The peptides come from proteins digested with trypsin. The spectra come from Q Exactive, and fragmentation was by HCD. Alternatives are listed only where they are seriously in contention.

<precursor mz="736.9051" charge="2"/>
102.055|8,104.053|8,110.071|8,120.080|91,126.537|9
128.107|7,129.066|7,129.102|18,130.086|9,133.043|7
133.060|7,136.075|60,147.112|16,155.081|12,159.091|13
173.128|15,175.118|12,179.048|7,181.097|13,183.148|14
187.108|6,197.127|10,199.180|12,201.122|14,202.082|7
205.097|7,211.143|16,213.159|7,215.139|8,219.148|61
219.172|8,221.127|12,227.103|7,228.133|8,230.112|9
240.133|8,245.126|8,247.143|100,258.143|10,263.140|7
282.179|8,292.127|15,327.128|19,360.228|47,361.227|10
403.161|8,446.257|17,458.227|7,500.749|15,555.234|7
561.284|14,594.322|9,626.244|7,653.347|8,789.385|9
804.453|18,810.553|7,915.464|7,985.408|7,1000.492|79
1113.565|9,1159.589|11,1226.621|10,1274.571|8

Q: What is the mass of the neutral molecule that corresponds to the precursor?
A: The value is 1471.796 Da, the product of (m/z − 1.00728) and 2.

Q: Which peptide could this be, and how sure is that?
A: FVLLPNDIDGLEK
Probability correct: 99%

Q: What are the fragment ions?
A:
102.055 E immonium
120.080 F immonium
129.102 y1-H2O
130.086 y1-NH3
147.112 y1
183.148 int(LP-CO)
211.143 int(LP)
213.159 int(VL)
219.148 a2
247.143 b2
258.143 y2-H2O
327.128 int(PND)
360.228 b3
446.257 y4
500.749 y9++
555.234 int(PNDID)
561.284 y5
789.385 y7
1000.492 y9
1113.565 y10

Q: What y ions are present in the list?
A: y1, y4, y5, y7, y9 and y10.

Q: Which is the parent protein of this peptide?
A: Serpin B13 (SERPINB13, Q9UIV8), residues 245 to 257.

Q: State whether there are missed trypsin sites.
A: There are none.